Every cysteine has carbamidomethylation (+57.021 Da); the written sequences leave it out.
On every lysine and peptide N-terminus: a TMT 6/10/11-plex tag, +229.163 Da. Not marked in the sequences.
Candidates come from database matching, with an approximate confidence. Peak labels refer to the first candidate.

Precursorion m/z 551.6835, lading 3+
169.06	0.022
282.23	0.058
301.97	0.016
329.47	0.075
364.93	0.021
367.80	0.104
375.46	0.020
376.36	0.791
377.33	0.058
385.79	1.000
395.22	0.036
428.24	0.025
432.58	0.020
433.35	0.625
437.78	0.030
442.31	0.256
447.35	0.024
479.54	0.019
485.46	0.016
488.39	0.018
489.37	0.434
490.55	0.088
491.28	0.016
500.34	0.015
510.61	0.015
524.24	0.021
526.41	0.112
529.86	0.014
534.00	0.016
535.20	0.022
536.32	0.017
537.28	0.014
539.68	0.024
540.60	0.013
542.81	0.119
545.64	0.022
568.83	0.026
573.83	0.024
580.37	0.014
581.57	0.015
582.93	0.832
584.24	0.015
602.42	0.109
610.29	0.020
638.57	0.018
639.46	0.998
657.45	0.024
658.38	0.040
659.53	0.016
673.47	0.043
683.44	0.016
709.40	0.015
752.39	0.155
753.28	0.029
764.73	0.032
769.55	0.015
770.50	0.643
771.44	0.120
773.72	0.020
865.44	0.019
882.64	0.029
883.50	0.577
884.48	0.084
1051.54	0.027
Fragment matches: 376.36 [y1]; 489.37 [y2]; 602.42 [y3]; 673.47 [y4]; 770.50 [y5]; 385.79 [b6 2+]; 883.50 [b7]; 1051.54 [b9]; 526.41 [b9 2+]; 582.93 [b10 2+]; 639.46 [b11 2+]; 752.39 [b6-H2O]; 433.35 [b7-H2O 2+]; 573.83 [b10-H2O 2+]; 442.31 [y6 2+ or b7 2+]; 377.33 [y1 M+1]; 490.55 [y2 M+1]; 753.28 [b6-H2O M+1]; 771.44 [y5 M+1]; 884.48 [b7 M+1]
Peptide call: PPSATSIPAILK [99%]
PTMs: only the fixed ones | Chemical formula: C71[13C]8H135N15[15N]2O20 | Intensity explained: 86% | From protein: Pre-mRNA-processing factor 19 (PRPF19, Q9UMS4) | Taxon: Homo sapiens | Order not shown by the fragments: P1-S6

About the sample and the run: The sample analysed here came from Homo sapiens. Sample conditions: run type: fraction series; strain: Jurkat; material: cells; health: T-cell acute lymphoblastic leukemia cell line; time: 4 hours; tmt channels: vehicle (DMSO) x3, ALV1 1 µM, ALV2 1 µM; fraction: 5. Digestion was done with trypsin. Acquired on Orbitrap Fusion Lumos with CID. Fragment masses are of low resolution, good to about 0.5 m/z.